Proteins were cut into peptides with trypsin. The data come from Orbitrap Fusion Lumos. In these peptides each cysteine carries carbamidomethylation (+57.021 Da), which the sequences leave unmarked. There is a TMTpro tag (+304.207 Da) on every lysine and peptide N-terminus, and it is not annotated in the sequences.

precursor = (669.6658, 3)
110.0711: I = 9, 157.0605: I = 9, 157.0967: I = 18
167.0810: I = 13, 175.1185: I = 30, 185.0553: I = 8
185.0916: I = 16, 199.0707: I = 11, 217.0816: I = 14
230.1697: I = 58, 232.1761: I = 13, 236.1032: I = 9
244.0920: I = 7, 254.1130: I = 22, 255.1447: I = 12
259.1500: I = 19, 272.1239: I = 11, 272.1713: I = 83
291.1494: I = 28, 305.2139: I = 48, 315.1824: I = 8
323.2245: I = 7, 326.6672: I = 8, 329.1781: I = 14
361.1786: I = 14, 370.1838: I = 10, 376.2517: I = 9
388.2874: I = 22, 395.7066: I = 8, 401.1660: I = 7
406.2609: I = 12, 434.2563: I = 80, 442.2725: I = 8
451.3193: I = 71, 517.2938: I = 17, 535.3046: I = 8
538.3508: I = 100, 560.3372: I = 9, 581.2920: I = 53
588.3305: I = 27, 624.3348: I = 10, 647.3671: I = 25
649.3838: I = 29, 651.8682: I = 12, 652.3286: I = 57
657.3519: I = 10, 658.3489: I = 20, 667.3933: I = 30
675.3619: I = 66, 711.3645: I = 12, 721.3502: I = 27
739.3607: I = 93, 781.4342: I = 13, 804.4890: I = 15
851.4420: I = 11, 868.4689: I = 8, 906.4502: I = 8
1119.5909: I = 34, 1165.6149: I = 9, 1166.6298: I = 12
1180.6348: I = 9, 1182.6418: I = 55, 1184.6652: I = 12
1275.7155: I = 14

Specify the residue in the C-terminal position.
Lysine, written K.

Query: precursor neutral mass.
Neutral mass = 3 × (m/z − 1.00728) = 2005.976 Da.

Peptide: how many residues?
Residues: 13.

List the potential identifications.
1. EM[Oxidation]ASPSSESNESK: 0.99

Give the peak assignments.
451.32 → y1
538.35 → y2
667.39 → y3
781.43 → y4
868.47 → y5
434.26 → b1
581.29 → b2
652.33 → b3
739.36 → b4
649.38 → y3-H2O
851.44 → y5-NH3
517.29 → b2-CH4SO
588.33 → b3-CH4SO
675.36 → b4-CH4SO
721.35 → b4-H2O
406.26 → a1
624.33 → a3
711.36 → a4
254.11 → SPS-H2O internal
272.12 → SPS internal
401.17 → PSSE internal
305.21 → tag ion

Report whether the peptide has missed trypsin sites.
None present.

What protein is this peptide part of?
SEC23-interacting protein (Sec23ip, Q6NZC7), residues 732 to 744.

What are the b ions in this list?
b1, b2, b3 and b4.

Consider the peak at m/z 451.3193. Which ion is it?
m/z 451.3193: y1, the last residue (K), charge 1+.